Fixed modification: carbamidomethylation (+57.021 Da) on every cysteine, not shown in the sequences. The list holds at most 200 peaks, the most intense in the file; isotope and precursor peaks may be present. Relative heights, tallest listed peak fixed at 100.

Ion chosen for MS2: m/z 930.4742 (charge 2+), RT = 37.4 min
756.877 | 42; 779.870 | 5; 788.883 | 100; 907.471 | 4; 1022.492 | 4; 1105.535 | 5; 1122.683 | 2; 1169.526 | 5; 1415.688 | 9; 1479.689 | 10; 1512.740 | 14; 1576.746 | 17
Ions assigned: y7 (907.471), y8 (1022.492), y9 (1169.526), y12 (1479.689), y13 (1576.746), y13++ (788.883), y9-CH4SO (1105.535), y12-CH4SO (1415.688), y13-CH4SO (1512.740), y13-CH4SO++ (756.877), y13-H2O++ (779.870)
Proposed sequence: GLLPPNVM(ox)DSEQQIFR - 90%
Modifications: oxidation on M8 | Formula: C81H130N22O26S | Theoretical neutral mass: 1858.9247 Da | Explained intensity: 99% | Bonds covered: 5 of 15 | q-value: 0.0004 | Protein's organism: Arabidopsis thaliana | Residues whose order the peaks leave open: G1-L3, P5-V7, S10-R16

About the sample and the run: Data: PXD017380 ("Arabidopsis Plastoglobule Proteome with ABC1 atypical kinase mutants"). The analysed material came from Arabidopsis thaliana. Sample conditions: strain: Col-0; time: 2.5 weeks growth; medium: soil, 16 hour photoperiod. Enzyme used for proteolysis: trypsin. Measurements were performed with Q Exactive as the instrument.